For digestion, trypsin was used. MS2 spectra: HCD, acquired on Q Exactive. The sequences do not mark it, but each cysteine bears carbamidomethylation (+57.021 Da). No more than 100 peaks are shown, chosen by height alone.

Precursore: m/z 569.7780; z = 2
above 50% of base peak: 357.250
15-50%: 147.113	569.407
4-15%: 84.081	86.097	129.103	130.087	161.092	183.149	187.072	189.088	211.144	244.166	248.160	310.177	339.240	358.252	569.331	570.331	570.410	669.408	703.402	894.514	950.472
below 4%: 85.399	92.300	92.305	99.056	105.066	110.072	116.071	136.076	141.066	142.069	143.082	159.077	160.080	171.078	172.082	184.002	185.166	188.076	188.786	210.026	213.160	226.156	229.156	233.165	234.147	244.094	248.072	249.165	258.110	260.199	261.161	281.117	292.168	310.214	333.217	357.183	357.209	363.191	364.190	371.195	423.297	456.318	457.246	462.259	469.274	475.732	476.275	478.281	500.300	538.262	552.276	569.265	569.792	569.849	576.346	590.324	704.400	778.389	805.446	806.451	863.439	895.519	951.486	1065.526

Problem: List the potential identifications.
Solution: TSSCLQEVSK
P(correct): 99%

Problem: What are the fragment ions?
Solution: 84.081 immonium K-NH3, 86.097 immonium L/I, 129.103 y(1)-H2O+, 130.087 y(1)-NH3+, 147.113 y(1)+, 161.092 a(2)+, 171.078 b(2)-H2O+, 172.082 b(2)-H2O+ isotope, 189.088 b(2)+, 234.147 y(2)+, 258.110 b(3)-H2O+, 333.217 y(3)+, 357.183 int. QEV, 371.195 int. LQE, 462.259 y(4)+, 475.732 y(8)++, 590.324 y(5)+, 703.402 y(6)+, 704.400 y(6)+ isotope, 863.439 y(7)+, 950.472 y(8)+

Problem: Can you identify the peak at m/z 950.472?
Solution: m/z 950.472 is y(8)+: the last 8 residues (SCLQEVSK), charge 1+.